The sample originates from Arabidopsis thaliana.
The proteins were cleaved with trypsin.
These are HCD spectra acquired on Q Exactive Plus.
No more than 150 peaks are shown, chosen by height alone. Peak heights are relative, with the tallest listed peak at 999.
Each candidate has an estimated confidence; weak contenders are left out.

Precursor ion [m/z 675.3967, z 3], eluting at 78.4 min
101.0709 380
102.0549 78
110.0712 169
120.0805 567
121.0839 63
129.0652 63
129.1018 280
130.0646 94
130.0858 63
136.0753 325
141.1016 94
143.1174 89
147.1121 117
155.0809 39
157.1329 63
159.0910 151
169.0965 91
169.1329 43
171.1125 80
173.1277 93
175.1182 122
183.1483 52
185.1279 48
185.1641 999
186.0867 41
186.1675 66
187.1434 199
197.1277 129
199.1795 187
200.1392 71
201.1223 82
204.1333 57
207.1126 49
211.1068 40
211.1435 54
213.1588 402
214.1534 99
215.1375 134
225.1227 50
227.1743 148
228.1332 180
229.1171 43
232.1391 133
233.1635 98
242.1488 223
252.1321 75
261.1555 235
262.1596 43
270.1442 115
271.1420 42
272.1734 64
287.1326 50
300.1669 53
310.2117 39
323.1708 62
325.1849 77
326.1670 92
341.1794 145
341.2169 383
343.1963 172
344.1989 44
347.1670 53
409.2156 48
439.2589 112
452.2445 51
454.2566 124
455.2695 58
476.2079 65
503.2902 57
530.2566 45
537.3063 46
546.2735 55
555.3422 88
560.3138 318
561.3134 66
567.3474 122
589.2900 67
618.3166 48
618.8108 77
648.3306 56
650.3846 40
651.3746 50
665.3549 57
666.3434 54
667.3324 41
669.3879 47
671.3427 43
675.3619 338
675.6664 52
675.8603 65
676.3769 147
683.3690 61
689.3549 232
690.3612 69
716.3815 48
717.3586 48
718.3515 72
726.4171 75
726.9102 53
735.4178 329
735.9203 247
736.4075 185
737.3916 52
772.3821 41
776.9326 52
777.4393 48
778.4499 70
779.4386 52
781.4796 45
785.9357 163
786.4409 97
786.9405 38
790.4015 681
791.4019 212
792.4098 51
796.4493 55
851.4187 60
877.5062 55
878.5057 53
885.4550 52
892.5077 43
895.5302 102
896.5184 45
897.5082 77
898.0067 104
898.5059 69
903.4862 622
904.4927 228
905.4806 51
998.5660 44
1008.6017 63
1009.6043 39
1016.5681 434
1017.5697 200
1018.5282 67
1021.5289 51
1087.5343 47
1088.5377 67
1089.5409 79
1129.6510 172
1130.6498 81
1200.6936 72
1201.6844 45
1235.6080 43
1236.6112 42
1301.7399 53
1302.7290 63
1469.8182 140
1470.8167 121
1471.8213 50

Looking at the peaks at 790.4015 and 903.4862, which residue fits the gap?
Gap: 113.0847 | Match: leucine or isoleucine (L/I) | Residue mass: 113.0841

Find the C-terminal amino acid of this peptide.
Lysine, i.e. K.

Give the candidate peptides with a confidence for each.
LVQLTPATAILLTEGK(gg)GGK
ID confidence: almost certain, 99%

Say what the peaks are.
y1 at 147.1121, y2 at 204.1333, y3 at 261.1555, y4 at 503.2902, y5 at 560.3138, y6 at 689.3549, y7 at 790.4015, y8 at 903.4862, y8^2 at 452.2445, y9 at 1016.5681, y10 at 1129.6510, y11 at 1200.6936, y12 at 1301.7399, y12^2 at 651.3746, y14 at 1469.8182, y14^2 at 735.4178, y15^2 at 785.9357, b2 at 213.1588, b3 at 341.2169, b5 at 555.3422, b9 at 895.5302, b10 at 1008.6017, y1-H2O at 129.1018, y1-NH3 at 130.0858, y6-H2O at 671.3427, y7-H2O at 772.3821, y9-H2O at 998.5660, y14-H2O^2 at 726.4171, y15-H2O^2 at 776.9326, y17-H2O^2 at 897.5082, y17-NH3^2 at 898.0067, b9-H2O at 877.5062, a2 at 185.1641, precursor-H2O^3 at 669.3879, PA-CO internal at 141.1016, AI-CO internal at 157.1329, PA internal at 169.0965, AI internal at 185.1279, LT-CO internal at 187.1434, LT-H2O internal at 197.1277, IL-CO internal at 199.1795, VQ-CO internal at 200.1392, QL-CO internal at 214.1534, LT internal at 215.1375, IL internal at 227.1743, VQ internal at 228.1332, QL internal at 242.1488, TPA-H2O internal at 252.1321, TPA internal at 270.1442, GK(gg) internal at 300.1669, QLT-H2O internal at 325.1849, PATA internal at 341.1794, QLT internal at 343.1963, TEGK(gg) internal at 530.2566, PATAIL internal at 567.3474, imm(Q) at 101.0709, imm(E) at 102.0549, a2 iso1 at 186.1675, y3 iso1 at 262.1596, QLT internal iso1 at 344.1989, y5 iso1 at 561.3134, y6 iso1 at 690.3612, y14^2 iso1 at 735.9203, y15-H2O^2 iso1 at 777.4393, y15^2 iso1 at 786.4409, y15^2 iso2 at 786.9405, y7 iso1 at 791.4019, y7 iso2 at 792.4098, b9-H2O iso1 at 878.5057, y17-NH3^2 iso1 at 898.5059, y8 iso1 at 904.4927, b10 iso1 at 1009.6043, y9 iso1 at 1017.5697, y10 iso1 at 1130.6498, y14 iso1 at 1470.8167, y14 iso2 at 1471.8213

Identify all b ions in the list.
b2, b3, b5, b9 and b10.